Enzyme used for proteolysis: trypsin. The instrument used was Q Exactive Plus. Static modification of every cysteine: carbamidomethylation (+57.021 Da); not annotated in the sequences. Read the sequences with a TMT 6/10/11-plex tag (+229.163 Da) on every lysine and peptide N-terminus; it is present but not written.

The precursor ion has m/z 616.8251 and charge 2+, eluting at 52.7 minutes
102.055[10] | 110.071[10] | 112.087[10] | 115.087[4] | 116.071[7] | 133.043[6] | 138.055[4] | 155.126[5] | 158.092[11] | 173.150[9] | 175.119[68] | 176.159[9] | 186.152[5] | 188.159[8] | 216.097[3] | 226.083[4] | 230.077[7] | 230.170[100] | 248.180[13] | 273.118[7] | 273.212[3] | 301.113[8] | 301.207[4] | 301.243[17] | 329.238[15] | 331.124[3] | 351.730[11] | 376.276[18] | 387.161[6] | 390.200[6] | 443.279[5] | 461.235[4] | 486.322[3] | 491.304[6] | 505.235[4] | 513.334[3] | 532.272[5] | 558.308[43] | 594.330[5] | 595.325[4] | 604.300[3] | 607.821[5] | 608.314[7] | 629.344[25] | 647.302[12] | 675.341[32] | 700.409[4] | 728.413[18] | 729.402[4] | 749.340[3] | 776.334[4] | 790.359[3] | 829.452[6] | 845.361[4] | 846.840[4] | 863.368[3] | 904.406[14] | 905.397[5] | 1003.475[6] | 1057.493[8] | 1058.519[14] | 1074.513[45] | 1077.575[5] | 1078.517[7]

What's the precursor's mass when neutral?
That works out to 1231.636 Da: (m/z − 1.00728) × 2.

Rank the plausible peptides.
VNDAVTNDR
Probability correct: 99%

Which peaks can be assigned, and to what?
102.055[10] ? | 110.071[10] ? | 112.087[10] immonium R-NH3 | 115.087[4] ? | 116.071[7] ? | 133.043[6] ? | 138.055[4] ? | 155.126[5] ? | 158.092[11] y1-NH3 | 173.150[9] ? | 175.119[68] y1 | 176.159[9] ? | 186.152[5] ? | 188.159[8] ? | 216.097[3] internal TN | 226.083[4] ? | 230.077[7] internal ND | 230.170[100] intact tag | 248.180[13] ? | 273.118[7] y2-NH3 | 273.212[3] ? | 301.113[8] internal NDA | 301.207[4] ? | 301.243[17] a1 | 329.238[15] b1 | 331.124[3] internal TND | 351.730[11] ? | 376.276[18] ? | 387.161[6] y3-NH3 | 390.200[6] ? | 443.279[5] b2 | 461.235[4] ? | 486.322[3] ? | 491.304[6] ? | 505.235[4] y4 | 513.334[3] ? | 532.272[5] ? | 558.308[43] b3 | 594.330[5] ? | 595.325[4] ? | 604.300[3] y5 | 607.821[5] precursor-H2O++ | 608.314[7] precursor-NH3++ | 629.344[25] b4 | 647.302[12] ? | 675.341[32] y6 | 700.409[4] ? | 728.413[18] b5 | 729.402[4] ? | 749.340[3] ? | 776.334[4] ? | 790.359[3] y7 | 829.452[6] b6 | 845.361[4] ? | 846.840[4] ? | 863.368[3] ? | 904.406[14] y8 | 905.397[5] ? | 1003.475[6] ? | 1057.493[8] ? | 1058.519[14] b8 | 1074.513[45] ? | 1077.575[5] ? | 1078.517[7] ?

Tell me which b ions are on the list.
b1, b2, b3, b4, b5, b6 and b8.

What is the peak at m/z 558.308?
m/z 558.308 represents b3, namely the first 3 residues (VND), charge 1+.

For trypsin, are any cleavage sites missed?
No, none.